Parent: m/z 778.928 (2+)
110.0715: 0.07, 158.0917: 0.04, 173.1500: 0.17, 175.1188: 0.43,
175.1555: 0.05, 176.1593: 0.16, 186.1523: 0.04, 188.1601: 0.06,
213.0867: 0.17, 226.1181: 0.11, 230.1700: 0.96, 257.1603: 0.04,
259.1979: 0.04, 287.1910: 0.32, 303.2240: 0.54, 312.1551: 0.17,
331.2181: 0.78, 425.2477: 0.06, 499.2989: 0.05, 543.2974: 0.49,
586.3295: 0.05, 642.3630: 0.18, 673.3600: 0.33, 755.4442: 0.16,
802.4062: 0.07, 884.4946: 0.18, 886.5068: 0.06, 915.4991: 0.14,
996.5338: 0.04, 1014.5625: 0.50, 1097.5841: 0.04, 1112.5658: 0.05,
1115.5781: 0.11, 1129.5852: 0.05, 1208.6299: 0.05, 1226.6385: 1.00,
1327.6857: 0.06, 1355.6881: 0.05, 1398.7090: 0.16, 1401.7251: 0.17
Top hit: [TMT6plex]-TPDVLESSGPAVR (99%)
Monoisotopic mass: 1555.8409 Da
Matched intensity: 80%
Bonds covered: 10 of 12
Protein match: Ribosomal protein S6 kinase alpha-4 (RPS6KA4, O75676)
Protein positions: 687-699
Species: Homo sapiens
Order not fixed by the main ion series: P10-V12
Assigned peaks: [(175.12, "y1"), (499.30, "y5"), (586.33, "y6"), (673.36, "y7"), (802.41, "y8"), (1014.56, "y10"), (1129.59, "y11"), (1226.64, "y12"), (331.22, "b1"), (543.30, "b3"), (642.36, "b4"), (755.44, "b5"), (884.49, "b6"), (1115.58, "b9"), (158.09, "y1-NH3"), (257.16, "y2-NH3"), (425.25, "y4-NH3"), (1112.57, "y11-NH3"), (1208.63, "y12-H2O"), (303.22, "a1"), (213.09, "int(PD)"), (226.12, "int(GPA)"), (312.16, "int(PDV)"), (230.17, "whole tag")]

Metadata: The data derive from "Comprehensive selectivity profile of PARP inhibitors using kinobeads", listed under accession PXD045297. The sample was sourced from Homo sapiens. Experimental condition: material: lysate mix of HEK293, K-562, HepG2 cells and placenta; method: kinobeads pull-down, TMT labelled. Protease for the digest: trypsin.